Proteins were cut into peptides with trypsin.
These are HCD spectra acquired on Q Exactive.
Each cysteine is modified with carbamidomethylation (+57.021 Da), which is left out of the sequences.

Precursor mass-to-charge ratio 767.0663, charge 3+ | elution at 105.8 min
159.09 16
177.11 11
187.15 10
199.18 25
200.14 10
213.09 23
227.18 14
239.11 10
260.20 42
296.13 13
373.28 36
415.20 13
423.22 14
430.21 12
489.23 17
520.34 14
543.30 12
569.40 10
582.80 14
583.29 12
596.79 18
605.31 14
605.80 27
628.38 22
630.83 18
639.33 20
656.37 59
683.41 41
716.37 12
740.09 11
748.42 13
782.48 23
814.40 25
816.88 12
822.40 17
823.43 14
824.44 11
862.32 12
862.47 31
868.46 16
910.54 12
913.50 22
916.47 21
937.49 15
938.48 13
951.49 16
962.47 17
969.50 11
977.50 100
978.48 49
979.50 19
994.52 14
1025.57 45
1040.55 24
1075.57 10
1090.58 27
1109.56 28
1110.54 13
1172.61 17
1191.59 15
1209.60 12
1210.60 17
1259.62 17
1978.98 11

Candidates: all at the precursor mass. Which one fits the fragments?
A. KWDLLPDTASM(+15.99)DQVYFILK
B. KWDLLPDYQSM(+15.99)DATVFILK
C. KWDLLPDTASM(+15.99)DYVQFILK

A
b and y ions with a match: 18 for A, 10 for B and 16 for C.

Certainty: 90%
Labelled peaks: 260.20 y2; 373.28 y3; 187.15 y3^2+; 520.34 y4; 683.41 y5; 782.48 y6; 910.54 y7; 1025.57 y8; 1172.61 y9; 1259.62 y10; 716.37 y12^2+; 822.40 y14^2+; 430.21 b3; 543.30 b4; 656.37 b5; 868.46 b7; 969.50 b8; 1040.55 b9; 951.49 b8-18; 1109.56 b10-18; 1110.54 b10-17; 628.38 a5; 415.20 internal WDL; 159.09 imm(W)
Likely interfering peptide: IITHPNFNGNTLDNDIM(+15.99)LIK, charge 3, m/z 767.07; its peaks: 227.18 b2; 862.47 y7; 937.49 b8; 977.50 y8; 1090.58 y9; 1209.60 b11